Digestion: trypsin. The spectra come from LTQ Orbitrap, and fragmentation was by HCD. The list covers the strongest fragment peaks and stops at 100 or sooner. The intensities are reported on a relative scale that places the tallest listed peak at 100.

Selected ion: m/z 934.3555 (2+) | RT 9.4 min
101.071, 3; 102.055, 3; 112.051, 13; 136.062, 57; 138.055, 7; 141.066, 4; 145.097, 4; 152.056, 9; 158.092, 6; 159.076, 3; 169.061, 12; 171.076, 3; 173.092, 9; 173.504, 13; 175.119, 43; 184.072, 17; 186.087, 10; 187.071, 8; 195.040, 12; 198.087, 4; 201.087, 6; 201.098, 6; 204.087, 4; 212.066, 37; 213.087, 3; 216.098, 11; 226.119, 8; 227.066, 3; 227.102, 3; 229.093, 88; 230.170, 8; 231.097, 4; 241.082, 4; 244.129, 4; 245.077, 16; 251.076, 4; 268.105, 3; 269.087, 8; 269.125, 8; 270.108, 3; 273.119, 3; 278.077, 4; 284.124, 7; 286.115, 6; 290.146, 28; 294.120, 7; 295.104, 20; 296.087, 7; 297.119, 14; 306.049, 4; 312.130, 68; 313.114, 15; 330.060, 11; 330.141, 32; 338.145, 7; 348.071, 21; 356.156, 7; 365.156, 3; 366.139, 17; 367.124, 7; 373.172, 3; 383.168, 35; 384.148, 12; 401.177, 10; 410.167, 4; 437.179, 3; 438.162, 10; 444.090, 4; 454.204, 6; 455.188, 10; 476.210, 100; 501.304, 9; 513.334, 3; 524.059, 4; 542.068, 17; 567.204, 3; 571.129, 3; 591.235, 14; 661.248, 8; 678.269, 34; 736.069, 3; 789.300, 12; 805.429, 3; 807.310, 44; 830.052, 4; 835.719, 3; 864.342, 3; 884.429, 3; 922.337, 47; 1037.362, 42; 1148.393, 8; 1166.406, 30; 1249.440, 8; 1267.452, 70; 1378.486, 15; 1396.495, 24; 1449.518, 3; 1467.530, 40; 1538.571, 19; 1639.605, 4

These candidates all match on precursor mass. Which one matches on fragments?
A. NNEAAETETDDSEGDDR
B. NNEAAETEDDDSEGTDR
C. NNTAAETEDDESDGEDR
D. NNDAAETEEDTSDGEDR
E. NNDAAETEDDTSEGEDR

The answer is C.

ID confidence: 0.99
Annotated peaks:
m/z 102.055: E immonium
m/z 145.097: internal TA-CO
m/z 158.092: y1-NH3
m/z 159.076: internal GE-CO
m/z 169.061: internal GE-H2O
m/z 173.092: internal TA
m/z 175.119: y1
m/z 187.071: internal GE
m/z 198.087: internal NT-H2O
m/z 201.087: internal AE
m/z 201.098: a2
m/z 212.066: b2-NH3
m/z 213.087: internal ET-H2O
m/z 216.098: internal NT
m/z 226.119: internal TAA-H2O
m/z 227.066: internal ED-H2O
m/z 229.093: b2
m/z 231.097: internal ET
m/z 244.129: internal TAA
m/z 245.077: internal ED
m/z 273.119: y2-NH3
m/z 290.146: y2
m/z 312.130: b3-H2O
m/z 313.114: b3-NH3
m/z 330.141: b3
m/z 373.172: internal TAAE
m/z 383.168: b4-H2O
m/z 384.148: b4-NH3
m/z 401.177: b4
m/z 454.204: b5-H2O
m/z 455.188: b5-NH3
m/z 476.210: y4
m/z 591.235: y5
m/z 661.248: y6-NH3
m/z 678.269: y6
m/z 789.300: y7-H2O
m/z 807.310: y7
m/z 922.337: y8
m/z 1037.362: y9
m/z 1148.393: y10-H2O
m/z 1166.406: y10
m/z 1249.440: y11-H2O
m/z 1267.452: y11
m/z 1378.486: y12-H2O
m/z 1396.495: y12
m/z 1449.518: b14
m/z 1467.530: y13
m/z 1538.571: y14
m/z 1639.605: y15